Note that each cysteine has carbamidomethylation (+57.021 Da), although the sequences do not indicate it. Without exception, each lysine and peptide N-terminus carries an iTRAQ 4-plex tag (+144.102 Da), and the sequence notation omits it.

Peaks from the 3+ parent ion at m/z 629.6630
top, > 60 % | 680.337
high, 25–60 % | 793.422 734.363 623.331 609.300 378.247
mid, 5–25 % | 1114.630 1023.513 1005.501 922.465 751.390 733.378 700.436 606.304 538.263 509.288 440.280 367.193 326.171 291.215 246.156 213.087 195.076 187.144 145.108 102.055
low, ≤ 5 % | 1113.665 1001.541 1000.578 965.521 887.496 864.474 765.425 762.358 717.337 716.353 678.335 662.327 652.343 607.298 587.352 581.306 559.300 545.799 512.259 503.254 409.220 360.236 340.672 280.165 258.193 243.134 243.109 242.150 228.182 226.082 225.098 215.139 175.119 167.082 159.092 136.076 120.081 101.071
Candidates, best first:
1. TYEAALETIQNMSK (confident, 99%)
Elemental formula: C76[13C]6H135N19[15N]2O27S | Calculated mass: 1885.9699 Da | Precursor error: -1.4 ppm | Explained intensity: 82% | Cleavages seen: 13 of 13 | From protein: 26S proteasome non-ATPase regulatory subunit 11 (Psmd11, Q8BG32) | Protein positions: 396-409 | Organism: Mus musculus | Neutral mass: 1885.967 Da
Peak identities:
680.34 → b5
609.30 → b4
378.25 → y2
623.33 → y4
793.42 → b6
734.36 → y5-NH3
291.22 → y1
509.29 → y3
538.26 → b3
751.39 → y5
922.47 → b7
1005.50 → b8-H2O
187.14 → TI-CO internal
145.11 → tag ion
367.19 → y5-H2O++
733.38 → y5-H2O
606.30 → y4-NH3
1023.51 → b8
102.06 → immonium E
246.16 → b1
243.11 → QN internal
864.47 → y6
409.22 → b2
652.34 → a5
243.13 → LE internal
136.08 → immonium Y
242.15 → IQ internal
215.14 → TI internal
765.43 → a6
965.52 → y7
360.24 → y2-H2O
662.33 → b5-H2O
101.07 → immonium Q
581.31 → a4

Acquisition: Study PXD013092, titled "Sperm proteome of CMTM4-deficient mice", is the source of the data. Species: Mus musculus. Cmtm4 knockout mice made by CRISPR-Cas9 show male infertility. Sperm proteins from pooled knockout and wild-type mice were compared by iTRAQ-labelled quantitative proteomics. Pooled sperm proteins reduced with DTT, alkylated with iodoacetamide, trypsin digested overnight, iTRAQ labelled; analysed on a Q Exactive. Sample conditions: material: sperm; itraq mix: Cmtm4 knockout and wild type. Proteolysis: trypsin. The mass spectrometer used for acquisition was Q Exactive.